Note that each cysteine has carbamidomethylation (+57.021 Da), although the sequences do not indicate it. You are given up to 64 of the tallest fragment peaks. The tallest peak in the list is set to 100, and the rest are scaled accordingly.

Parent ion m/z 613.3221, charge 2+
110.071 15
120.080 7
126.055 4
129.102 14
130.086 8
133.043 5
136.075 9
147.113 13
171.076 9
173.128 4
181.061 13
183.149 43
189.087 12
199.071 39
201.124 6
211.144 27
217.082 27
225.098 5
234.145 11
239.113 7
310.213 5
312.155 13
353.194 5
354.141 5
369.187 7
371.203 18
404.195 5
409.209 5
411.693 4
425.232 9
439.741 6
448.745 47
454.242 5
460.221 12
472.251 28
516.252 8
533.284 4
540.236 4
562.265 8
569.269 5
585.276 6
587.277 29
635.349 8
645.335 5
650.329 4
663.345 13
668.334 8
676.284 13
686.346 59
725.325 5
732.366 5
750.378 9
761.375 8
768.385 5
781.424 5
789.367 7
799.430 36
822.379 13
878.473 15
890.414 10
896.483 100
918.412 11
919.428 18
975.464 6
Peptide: ESLPLVDTHSK (99%)
Intensity explained: 72%; Bonds covered: 9 of 10; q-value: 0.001; Organism: Mus musculus; Neutral mass: 1224.630 Da; Cleavage: one end was not made by the enzyme; Order taken from the database: E1-S2
What each peak is:
110.071  immonium H
129.102  y1-H2O
130.086  y1-NH3
147.113  y1
173.128  internal SL-CO
183.149  internal LP-CO
189.087  a2
199.071  b2-H2O
201.124  internal SL
211.144  internal LP
217.082  b2
225.098  internal HS
234.145  y2
239.113  internal TH
310.213  internal PLV
312.155  b3-H2O
353.194  y3-H2O
354.141  internal DTH
371.203  y3
409.209  b4-H2O
439.741  y8-H2O++
448.745  y8++
454.242  y4-H2O
472.251  y4
569.269  y5-H2O
587.277  y5
663.345  internal PLVDTH
668.334  y6-H2O
686.346  y6
781.424  y7-H2O
799.430  y7
878.473  y8-H2O
896.483  y8

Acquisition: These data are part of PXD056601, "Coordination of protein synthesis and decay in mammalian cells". The sample material stems from Mus musculus. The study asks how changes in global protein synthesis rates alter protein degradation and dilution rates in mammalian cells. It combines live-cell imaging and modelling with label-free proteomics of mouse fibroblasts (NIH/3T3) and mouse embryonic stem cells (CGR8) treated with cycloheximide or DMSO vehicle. The digesting enzyme was trypsin. MS/MS on Orbitrap Exploris 480, fragmentation by HCD.